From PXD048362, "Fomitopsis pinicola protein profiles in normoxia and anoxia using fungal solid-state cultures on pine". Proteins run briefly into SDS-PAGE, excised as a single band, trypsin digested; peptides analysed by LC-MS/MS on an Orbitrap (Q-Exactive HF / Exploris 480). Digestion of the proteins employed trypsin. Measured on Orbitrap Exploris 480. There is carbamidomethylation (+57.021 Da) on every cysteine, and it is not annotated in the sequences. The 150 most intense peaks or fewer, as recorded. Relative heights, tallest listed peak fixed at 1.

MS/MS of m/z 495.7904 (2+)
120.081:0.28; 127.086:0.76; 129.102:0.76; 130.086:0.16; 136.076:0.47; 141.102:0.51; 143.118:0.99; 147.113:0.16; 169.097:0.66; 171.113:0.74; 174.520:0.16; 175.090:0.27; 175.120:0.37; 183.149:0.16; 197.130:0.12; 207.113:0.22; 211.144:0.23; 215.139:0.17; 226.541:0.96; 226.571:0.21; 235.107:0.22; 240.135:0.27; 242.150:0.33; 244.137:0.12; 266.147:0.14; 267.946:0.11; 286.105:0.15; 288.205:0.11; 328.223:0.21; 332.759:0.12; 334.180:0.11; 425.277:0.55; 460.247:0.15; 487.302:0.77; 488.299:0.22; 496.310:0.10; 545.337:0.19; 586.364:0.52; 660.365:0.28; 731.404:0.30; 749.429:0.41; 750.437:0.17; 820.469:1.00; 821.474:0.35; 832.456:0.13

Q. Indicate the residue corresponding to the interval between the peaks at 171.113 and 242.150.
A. The gap comes to 71.037. The residue that fits is alanine (A), residue mass 71.037.

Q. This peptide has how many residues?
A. Residues: 10.

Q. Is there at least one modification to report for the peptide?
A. None.

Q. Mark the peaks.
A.
136.08 immonium Y
143.12 a2
171.11 b2
175.12 y1
242.15 b3
288.21 y2
487.30 y5
586.36 y6
749.43 y7
750.44 y7 isotope
820.47 y8
821.47 y8 isotope

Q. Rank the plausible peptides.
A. AVAYVGAALR
Estimated confidence: near certain, 99%
Other contenders: none in contention

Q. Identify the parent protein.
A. Uncharacterized protein (FOMPIDRAFT_1062644, S8DSH1, Fomitopsis schrenkii), residues 969 to 978.